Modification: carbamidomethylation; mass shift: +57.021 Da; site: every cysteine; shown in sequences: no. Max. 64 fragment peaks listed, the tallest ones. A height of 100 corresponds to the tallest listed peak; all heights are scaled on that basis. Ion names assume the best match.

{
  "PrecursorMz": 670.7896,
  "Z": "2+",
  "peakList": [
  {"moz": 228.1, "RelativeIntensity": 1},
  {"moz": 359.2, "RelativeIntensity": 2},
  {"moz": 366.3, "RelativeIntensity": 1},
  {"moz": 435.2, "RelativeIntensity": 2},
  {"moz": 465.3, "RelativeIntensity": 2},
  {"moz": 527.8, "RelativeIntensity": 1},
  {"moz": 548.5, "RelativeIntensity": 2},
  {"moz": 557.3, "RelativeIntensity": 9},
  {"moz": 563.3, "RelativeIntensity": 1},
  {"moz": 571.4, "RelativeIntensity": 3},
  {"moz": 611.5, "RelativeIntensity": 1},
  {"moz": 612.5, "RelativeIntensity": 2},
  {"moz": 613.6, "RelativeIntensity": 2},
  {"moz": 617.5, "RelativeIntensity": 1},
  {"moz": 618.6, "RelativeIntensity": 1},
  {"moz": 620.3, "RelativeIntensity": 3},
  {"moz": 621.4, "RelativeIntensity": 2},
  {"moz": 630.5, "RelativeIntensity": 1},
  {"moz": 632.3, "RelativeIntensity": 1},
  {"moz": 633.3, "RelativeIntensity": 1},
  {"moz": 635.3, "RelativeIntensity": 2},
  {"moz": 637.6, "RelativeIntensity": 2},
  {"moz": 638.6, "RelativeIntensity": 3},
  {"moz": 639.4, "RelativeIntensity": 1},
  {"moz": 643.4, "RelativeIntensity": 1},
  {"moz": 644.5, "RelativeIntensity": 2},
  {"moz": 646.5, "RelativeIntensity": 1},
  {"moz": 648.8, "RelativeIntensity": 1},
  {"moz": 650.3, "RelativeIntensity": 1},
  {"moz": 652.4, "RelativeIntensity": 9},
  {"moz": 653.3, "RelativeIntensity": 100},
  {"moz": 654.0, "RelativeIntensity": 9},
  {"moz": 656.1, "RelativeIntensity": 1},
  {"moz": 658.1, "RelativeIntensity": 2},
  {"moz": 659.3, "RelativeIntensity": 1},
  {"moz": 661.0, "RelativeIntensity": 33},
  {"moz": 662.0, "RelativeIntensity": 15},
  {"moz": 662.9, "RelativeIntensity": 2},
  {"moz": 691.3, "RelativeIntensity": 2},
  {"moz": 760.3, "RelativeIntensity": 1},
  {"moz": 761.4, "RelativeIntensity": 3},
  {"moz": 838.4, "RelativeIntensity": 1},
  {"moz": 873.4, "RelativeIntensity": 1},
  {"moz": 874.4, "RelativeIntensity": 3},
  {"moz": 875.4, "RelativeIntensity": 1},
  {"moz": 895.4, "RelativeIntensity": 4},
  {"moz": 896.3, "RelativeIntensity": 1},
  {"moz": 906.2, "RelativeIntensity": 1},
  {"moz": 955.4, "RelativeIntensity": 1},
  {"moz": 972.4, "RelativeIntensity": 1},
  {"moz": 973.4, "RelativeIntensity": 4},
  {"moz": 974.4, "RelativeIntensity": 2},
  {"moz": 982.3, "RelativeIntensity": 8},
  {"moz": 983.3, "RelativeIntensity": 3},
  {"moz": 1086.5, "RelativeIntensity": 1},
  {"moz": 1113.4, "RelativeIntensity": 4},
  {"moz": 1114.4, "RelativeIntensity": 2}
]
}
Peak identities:
359.2,b3
435.2,y3
557.3,y10^2
620.3,y5
621.4,y5 isotope
691.3,y6
761.4,b8-NH3
895.4,y8
896.3,y8 isotope
982.3,y9
983.3,y9 isotope
1113.4,y10
1114.4,y10 isotope
Best hit: NLMSGM(+15.99)AGQCQK [0.99]
Modifications: oxidation on M6; Formula: C51H89N17O19S3; Theoretical neutral mass: 1339.5683 Da; Intensity explained: 16%; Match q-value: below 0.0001

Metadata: The material is from Magallana gigas. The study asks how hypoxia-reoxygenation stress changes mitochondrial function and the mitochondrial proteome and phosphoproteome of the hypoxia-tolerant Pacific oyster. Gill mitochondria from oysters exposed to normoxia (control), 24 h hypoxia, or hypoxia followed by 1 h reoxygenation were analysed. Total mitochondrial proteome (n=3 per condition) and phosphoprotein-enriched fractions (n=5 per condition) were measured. The sample: material: gill mitochondria; extract: phosphoprotein-enriched mitochondrial proteins. The protein sample was treated with trypsin for digestion. Low-resolution MS/MS; allow 0.5 m/z on fragment masses.